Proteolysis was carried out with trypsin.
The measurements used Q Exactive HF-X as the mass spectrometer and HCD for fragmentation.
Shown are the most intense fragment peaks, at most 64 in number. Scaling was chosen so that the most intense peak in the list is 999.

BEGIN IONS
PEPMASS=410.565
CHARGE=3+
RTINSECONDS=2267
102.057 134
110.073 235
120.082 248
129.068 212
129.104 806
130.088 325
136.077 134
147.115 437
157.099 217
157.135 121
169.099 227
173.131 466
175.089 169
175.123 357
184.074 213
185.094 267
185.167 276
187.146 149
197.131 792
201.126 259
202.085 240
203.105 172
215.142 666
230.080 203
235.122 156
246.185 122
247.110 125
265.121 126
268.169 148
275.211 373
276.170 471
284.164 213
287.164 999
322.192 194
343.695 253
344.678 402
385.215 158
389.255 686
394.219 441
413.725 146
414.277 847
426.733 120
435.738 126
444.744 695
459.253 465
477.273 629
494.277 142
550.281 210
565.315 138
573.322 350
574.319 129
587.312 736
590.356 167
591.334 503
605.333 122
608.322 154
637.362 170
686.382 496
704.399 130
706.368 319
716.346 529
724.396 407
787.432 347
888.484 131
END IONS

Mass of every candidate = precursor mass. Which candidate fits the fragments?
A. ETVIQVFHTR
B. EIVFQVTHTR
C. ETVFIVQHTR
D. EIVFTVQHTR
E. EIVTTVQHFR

The answer is E. Matches among the b and y ions: 3 for A, 4 for B, 1 for C, 4 for D and 10 for E.

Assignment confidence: confident, 99%
Identified fragments: y4 at 587.312; y7 2+ at 444.744; a2 at 215.142; y5 at 686.382; y3 at 459.253; y6 2+ at 394.219; y1 at 175.123; y6 at 787.432; y5 2+ at 343.695; imm(F) at 120.082; imm(H) at 110.073; y2 at 322.192; y6-H2O 2+ at 385.215; y8 2+ at 494.277; a1 at 102.057; y7 at 888.484; y7-H2O 2+ at 435.738